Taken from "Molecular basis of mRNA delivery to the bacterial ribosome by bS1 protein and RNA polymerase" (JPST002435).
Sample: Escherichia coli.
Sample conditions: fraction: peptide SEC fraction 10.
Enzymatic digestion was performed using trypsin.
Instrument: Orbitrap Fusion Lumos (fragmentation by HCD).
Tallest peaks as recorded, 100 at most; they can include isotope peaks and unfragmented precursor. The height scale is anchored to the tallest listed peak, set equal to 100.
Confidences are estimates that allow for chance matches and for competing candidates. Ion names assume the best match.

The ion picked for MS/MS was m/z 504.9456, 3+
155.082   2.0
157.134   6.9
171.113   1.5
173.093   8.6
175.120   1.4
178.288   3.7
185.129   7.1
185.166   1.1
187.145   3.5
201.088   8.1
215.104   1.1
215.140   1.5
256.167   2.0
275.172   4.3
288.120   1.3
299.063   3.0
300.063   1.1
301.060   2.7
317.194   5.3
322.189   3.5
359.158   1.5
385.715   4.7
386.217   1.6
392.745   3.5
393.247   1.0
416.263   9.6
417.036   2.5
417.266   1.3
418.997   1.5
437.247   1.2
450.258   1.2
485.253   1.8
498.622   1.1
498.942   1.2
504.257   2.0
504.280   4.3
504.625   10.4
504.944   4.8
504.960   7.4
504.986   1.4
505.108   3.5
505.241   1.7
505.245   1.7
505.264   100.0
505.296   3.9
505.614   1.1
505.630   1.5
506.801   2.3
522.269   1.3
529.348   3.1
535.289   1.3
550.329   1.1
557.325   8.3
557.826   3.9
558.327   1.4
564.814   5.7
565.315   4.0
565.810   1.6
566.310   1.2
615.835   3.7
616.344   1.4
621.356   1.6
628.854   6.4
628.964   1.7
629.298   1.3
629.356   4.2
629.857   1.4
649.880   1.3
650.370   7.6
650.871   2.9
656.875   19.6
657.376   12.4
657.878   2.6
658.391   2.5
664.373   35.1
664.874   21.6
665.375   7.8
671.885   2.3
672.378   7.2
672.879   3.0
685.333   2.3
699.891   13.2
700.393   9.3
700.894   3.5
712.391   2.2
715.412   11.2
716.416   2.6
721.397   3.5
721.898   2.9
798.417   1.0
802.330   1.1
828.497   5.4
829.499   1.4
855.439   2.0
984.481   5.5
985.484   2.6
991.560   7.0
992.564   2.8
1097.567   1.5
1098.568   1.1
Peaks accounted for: nothing assigned
First choice: unassigned
Neutral mass: 1511.815 Da